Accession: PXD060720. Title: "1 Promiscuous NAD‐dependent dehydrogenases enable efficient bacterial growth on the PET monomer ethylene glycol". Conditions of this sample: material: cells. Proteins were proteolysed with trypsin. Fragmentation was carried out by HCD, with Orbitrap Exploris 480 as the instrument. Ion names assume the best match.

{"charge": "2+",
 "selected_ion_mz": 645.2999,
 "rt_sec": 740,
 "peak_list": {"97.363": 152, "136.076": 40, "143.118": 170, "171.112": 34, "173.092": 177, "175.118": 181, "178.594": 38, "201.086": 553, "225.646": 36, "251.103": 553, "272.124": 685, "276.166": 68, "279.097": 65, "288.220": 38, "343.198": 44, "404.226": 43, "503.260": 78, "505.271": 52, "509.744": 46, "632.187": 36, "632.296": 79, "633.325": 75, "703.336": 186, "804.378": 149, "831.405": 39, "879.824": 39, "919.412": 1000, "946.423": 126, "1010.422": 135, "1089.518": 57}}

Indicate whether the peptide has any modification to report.
Yes, as follows: deamidation on N5.

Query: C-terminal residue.
Arginine, written R.

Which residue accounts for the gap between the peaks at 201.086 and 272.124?
The spacing comes out at 71.038. That corresponds to alanine (A), residue mass 71.037.

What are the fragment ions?
175.118 = y_1 +R, 503.260 = y_5, 632.296 = y_6 +E, 703.336 = y_7 +A, 804.378 = y_8 +T, 919.412 = y_9 +N(deam), 509.744 = y_10²⁺ +V, 1089.518 = y_11 +A, 201.086 = b_2 +AE, 272.124 = b_3 +A, 173.092 = a_2, 143.118 = internal AV-CO, 171.112 = internal AV

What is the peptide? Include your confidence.
#1 AEAVN(deam)TAEGEAAR	99%

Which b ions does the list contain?
b2 and b3.